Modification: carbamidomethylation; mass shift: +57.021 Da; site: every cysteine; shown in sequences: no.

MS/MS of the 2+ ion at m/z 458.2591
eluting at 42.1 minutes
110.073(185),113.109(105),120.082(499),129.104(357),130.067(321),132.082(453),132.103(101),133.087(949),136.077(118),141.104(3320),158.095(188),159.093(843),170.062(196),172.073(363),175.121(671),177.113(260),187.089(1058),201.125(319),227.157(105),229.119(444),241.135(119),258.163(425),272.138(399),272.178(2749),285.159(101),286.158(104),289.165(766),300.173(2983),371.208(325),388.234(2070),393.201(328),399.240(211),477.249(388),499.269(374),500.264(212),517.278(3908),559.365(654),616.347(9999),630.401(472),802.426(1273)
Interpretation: LWVEVGGR - 99%
Molecular formula: C42H66N12O11 | Calculated monoisotopic mass: 914.4974 Da | Precursor mass error: +6.8 ppm | Share of listed intensity explained: 73% | Cleavages seen: 6 of 7 | Species: Homo sapiens
Identified fragments: 616.347 [y6] | 517.278 [y5] | 300.173 [b2] | 272.178 [a2] | 388.234 [y4] | 802.426 [y7] | 159.093 [imm(W)] | 289.165 [y3] | 175.121 [y1] | 229.119 [int. VE] | 258.163 [int. WV-CO] | 272.138 [y3-NH3] | 499.269 [y5-H2O] | 393.201 [y7-NH3^2+] | 371.208 [y4-NH3] | 201.125 [int. VE-CO] | 399.240 [b3] | 158.095 [y1-NH3] | 286.158 [int. WV]

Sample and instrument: The sample was prepared from Homo sapiens. These are HCD spectra.